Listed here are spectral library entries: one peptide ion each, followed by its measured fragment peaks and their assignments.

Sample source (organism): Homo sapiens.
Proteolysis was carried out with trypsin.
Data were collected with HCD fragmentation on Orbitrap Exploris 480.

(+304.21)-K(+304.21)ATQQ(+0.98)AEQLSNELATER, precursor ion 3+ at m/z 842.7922
1. 1185.121  999
2. 175.118  694 y1
3. 919.446  678 y8
4. 747.922  601 b8(2+)
5. 323.224  598
6. 683.893  508 b7(2+)
7. 230.170  506
8. 1360.667  454 y12
9. 1183.615  441
10. 1032.530  436 y9
11. 583.853  434 b5(2+)
12. 1160.589  421 y10
13. 619.371  366 b6(2+)
14. 1289.632  331 y11
15. 804.465  288 b9(2+)
16. 1176.613  279
17. 836.787  277 precursor-H2O(3+)
18. 589.329  262 y5
19. 451.319  259
20. 138.055  252
21. 832.414  239 y7
22. 1789.854  236 y16
23. 1489.706  230 y13
24. 305.213  222 whole tag
25. 476.245  207 y4
26. 519.333  204 b4(2+)
27. 733.923  201
28. 1149.105  178
29. 669.896  172
30. 969.522  167 b12(2+)
31. 1183.115  163
32. 747.422  157
33. 455.304  149 b3(2+)
34. 1718.804  145 y15
35. 569.855  125
36. 847.980  120 b10(2+)
37. 1111.578  119
38. 812.442  116
39. 1617.765  114 y14
40. 233.179  111
Certainty: 0.99

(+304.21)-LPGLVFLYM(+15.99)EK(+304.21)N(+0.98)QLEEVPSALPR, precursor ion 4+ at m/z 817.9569
1. 120.081  999 immonium F
2. 784.524  826 b5
3. 685.455  760 b4
4. 640.376  645 y6
5. 418.298  560 b1
6. 931.592  336 b6
7. 572.371  335 b3
8. 136.075  232 immonium Y
9. 392.766  187
10. 1110.615  184 y10
11. 997.530  177 y9
12. 868.486  177 y8
13. 739.445  161 y7
14. 1238.673  146 y11
15. 1081.578  140
16. 305.214  138 whole tag
17. 1353.700  127 y12
18. 388.287  119
19. 1044.675  119 b7
20. 466.300  110
21. 958.521  109
22. 272.171  103 y2
23. 1197.594  102
24. 657.462  101 a4
25. 894.005  101 y13(2+) 13C
26. 343.231  95
27. 1196.594  87
28. 390.303  84 a1
29. 1081.074  83
30. 543.324  81 y5
31. 1032.045  81
32. 1113.575  81
33. 451.319  78
34. 893.503  77 y13(2+)
35. 320.692  72 y6(2+)
36. 255.145  72 y2-NH3
37. 323.224  72
38. 175.119  69 y1
39. 1221.652  69 y11-NH3
40. 230.170  66
Certainty: 0.98

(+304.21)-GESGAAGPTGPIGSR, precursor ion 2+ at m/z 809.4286
1. 1461.724  999
2. 1460.725  844
3. 1456.713  456
4. 1127.579  278 y13
5. 230.170  238
6. 777.406  204 b6
7. 1388.689  203
8. 706.366  181 b5
9. 175.119  174 y1
10. 841.450  172 y9
11. 834.426  153 b7
12. 491.278  150 b2
13. 800.423  145 precursor-H2O(2+)
14. 1040.542  132 y12
15. 912.483  128 y10
16. 1445.700  122
17. 784.428  117 y8
18. 1443.703  115
19. 138.055  109
20. 233.179  104
21. 305.213  103 whole tag
22. 1488.717  97
23. 586.328  96 y6
24. 362.234  92 b1
25. 1032.524  92 b9
26. 1313.638  90
27. 1439.687  82
28. 578.308  78 b3
29. 529.308  72 y5
30. 787.417  71
31. 1256.622  71 y14
32. 348.257  70
33. 635.328  70 b4
34. 507.760  68
35. 155.081  64
36. 1460.874  62
37. 983.527  56 y11
38. 1089.541  54 b10
39. 678.371  52 a5
40. 162.638  51
Certainty: 0.99

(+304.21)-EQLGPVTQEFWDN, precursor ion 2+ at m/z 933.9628
1. 732.420  999 b4
2. 675.398  641 b3
3. 928.540  627 b6
4. 159.091  606 immonium W
5. 120.081  490 immonium F
6. 562.314  456 b2
7. 900.547  279 a6
8. 451.319  262
9. 230.113  243 TQ internal
10. 1029.589  228 b7
11. 302.113  208 WD internal
12. 1286.692  197 b9
13. 434.255  191 b1
14. 305.214  178 whole tag
15. 359.155  176 TQE internal
16. 643.848  166
17. 169.133  158 PV-CO internal
18. 417.140  156 y3-NH3
19. 230.170  155
20. 334.154  149 FW internal
21. 323.224  149
22. 647.402  144 a3
23. 138.055  141
24. 285.087  130
25. 258.108  118 QE internal
26. 175.118  114
27. 1157.648  113 b8
28. 306.160  107 FW-CO internal
29. 175.086  106
30. 136.075  100
31. 1433.764  91 b10
32. 248.087  90 y2
33. 434.167  89 y3
34. 829.473  86 b5
35. 280.165  82
36. 515.299  77
37. 342.128  75
38. 197.128  72 PV internal
39. 464.774  72
40. 506.292  71
Certainty: 0.99